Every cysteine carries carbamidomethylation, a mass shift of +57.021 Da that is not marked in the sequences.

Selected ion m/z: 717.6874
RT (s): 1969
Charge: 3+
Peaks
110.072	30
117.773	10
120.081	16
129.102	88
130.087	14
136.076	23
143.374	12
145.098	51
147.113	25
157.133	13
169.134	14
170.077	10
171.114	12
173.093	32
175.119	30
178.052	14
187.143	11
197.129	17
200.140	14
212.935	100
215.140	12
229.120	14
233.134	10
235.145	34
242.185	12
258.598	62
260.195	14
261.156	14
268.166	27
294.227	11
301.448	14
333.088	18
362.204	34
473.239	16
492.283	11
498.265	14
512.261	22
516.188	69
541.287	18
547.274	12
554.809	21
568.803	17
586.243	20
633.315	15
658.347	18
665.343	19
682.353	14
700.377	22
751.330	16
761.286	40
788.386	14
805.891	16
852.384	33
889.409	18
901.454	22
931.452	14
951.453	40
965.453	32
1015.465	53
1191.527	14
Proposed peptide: KGAFHPFTHIYTQSDVM(+15.99)R
Chance of being right: 90%
Mass error: +1.7 ppm
Share of listed intensity explained: 23%
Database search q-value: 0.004
Measured neutral mass: 2150.040 Da
Matched peaks: 175.12 y1 | 751.33 y6 | 852.38 y7 | 1015.47 y8 | 805.89 y13++ | 541.29 b5 | 512.26 b9++ | 568.80 b10++ | 788.39 y7-CH4SO | 951.45 y8-CH4SO | 120.08 b3-H2O++ | 110.07 imm. H | 136.08 imm. Y

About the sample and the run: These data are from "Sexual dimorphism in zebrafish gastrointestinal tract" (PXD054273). The sample analysed here came from Danio rerio. Sample conditions: material: gastrointestinal tract. Digestion of the proteins employed trypsin. Fragmentation by HCD; spectra measured on Q Exactive HF.